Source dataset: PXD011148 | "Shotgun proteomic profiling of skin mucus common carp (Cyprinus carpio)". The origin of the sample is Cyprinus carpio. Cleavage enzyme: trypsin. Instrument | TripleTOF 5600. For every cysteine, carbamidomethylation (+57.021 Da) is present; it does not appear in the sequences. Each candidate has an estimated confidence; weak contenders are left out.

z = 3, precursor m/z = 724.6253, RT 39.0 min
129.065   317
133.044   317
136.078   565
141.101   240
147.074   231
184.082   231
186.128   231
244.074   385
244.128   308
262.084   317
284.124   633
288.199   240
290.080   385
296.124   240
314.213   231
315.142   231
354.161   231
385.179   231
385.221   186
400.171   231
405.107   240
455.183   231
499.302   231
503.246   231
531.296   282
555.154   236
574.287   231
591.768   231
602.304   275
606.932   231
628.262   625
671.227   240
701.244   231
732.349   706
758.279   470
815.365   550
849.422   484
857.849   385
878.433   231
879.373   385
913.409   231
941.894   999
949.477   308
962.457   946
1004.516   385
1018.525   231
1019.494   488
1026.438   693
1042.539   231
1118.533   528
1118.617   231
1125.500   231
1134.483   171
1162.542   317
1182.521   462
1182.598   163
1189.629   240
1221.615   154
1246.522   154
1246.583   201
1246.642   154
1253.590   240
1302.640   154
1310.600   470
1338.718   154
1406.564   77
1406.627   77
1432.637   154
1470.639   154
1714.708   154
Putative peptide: ECPADECGAGVFM[+15.9949]ASHFDR [99%]
Modified residues: oxidation on M13
Molecular formula: C89H130N26O32S3
Mass error: +1.6 ppm
Intensity explained: 38%
Cleavages seen: 10 of 18
Protein's organism: Cyprinus carpio
Fragment ions:
mz,ion
941.894,y17++
732.349,y6
1026.438,y8
284.124,internal-PAD
628.262,y17+++
1118.533,y10-CH4SO
1310.600,y12
1182.521,y10
290.080,b2
857.849,y15++
879.373,y7
133.044,immonium C(cam)
262.084,a2
405.107,internal-DEC
1253.590,y11
1125.500,y9
591.768,y10++
1714.708,y15
1470.639,y13
1406.627,y13-CH4SO